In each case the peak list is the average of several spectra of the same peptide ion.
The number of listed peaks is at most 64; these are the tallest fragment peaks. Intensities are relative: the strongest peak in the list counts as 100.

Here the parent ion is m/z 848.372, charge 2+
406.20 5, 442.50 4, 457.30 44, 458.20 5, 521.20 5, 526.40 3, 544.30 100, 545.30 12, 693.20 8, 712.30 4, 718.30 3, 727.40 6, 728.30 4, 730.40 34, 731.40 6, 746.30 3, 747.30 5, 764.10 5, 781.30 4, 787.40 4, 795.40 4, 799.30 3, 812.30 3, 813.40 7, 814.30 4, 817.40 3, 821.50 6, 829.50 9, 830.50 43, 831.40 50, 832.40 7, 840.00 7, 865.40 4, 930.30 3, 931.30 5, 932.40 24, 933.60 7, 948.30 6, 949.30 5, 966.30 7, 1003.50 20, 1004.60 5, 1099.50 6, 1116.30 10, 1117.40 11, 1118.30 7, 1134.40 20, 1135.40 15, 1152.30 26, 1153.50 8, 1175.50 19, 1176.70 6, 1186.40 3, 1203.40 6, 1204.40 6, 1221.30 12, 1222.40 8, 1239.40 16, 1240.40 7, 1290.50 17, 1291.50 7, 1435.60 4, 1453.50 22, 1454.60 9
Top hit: NQYDGDATTWSPQGR (prob. 99%)
Modifications: none
Elemental formula: C71H102N22O27
From protein: Probable proteasome subunit alpha type-6 (SPAC6G10.04c, O14250)
Location: 4-18
Protein's organism: Schizosaccharomyces pombe
Order not shown by the fragments: N1-Q2, G5-D6, P12-R15
Peak labels: 406.20 b3, 457.30 y4, 458.20 y4+i, 521.20 b4, 544.30 y5, 545.30 y5+i, 693.20 b6, 712.30 y6-H2O, 727.40 y13^2, 730.40 y6, 731.40 y6+i, 746.30 b7-H2O, 747.30 b7-NH3, 764.10 b7, 813.40 y7-H2O, 831.40 y7, 832.40 y7+i, 865.40 b8, 932.40 y8, 933.60 y8+i, 948.30 b9-H2O, 966.30 b9, 1003.50 y9, 1004.60 y9+i, 1134.40 b10-H2O, 1152.30 b10, 1153.50 b10+i, 1175.50 y11, 1176.70 y11+i, 1221.30 b11-H2O, 1239.40 b11, 1240.40 b11+i, 1290.50 y12, 1291.50 y12+i, 1435.60 y13-H2O, 1453.50 y13, 1454.60 y13+i

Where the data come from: The analysed material came from Schizosaccharomyces pombe. Acquired with CID fragmentation. Fragment masses are of low resolution, good to about 0.5 m/z.